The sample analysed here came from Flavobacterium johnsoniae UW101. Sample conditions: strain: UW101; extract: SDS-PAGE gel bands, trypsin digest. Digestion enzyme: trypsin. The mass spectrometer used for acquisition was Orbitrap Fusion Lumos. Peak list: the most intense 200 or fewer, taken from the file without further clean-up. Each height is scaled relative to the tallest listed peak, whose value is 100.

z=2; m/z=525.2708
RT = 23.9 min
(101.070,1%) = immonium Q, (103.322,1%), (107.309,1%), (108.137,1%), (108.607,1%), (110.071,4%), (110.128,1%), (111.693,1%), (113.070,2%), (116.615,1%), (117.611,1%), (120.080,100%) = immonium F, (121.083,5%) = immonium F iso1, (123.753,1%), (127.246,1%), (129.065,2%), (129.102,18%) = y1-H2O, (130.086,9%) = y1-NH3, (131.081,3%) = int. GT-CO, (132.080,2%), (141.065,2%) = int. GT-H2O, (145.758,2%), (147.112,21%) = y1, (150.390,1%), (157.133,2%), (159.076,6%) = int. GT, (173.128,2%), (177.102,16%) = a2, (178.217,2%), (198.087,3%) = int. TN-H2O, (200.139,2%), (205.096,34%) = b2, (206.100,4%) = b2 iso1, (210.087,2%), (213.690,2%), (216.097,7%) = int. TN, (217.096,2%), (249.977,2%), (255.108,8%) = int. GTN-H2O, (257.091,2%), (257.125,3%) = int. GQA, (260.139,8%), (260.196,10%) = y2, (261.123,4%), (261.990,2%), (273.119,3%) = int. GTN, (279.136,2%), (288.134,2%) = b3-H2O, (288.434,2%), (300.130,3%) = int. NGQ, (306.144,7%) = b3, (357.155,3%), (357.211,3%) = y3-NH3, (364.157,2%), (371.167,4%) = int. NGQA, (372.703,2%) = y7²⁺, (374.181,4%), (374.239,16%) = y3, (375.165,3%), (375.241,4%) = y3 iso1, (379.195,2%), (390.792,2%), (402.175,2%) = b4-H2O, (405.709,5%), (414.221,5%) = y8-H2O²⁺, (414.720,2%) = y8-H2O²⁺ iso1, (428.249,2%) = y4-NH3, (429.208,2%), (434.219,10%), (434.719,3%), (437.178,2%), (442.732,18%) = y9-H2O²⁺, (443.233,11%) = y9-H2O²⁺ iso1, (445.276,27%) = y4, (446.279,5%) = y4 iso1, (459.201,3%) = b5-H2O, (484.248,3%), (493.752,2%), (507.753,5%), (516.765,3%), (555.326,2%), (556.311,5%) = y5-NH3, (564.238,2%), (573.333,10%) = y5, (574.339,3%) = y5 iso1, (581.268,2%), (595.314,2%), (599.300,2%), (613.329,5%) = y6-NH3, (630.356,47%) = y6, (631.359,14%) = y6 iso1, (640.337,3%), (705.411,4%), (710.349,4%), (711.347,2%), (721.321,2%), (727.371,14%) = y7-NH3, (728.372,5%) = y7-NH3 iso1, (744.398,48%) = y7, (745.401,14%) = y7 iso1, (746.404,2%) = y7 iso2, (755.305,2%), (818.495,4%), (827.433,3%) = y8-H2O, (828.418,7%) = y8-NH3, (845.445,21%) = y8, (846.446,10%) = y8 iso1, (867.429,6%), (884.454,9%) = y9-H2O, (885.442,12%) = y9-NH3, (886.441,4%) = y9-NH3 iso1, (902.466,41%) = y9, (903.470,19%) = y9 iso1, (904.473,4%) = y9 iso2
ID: FGTNGQANLK (99%)
Mods: none; Calculated mass: 1048.5302 Da; Precursor mass error: -3.0 ppm; Explained intensity: 82%; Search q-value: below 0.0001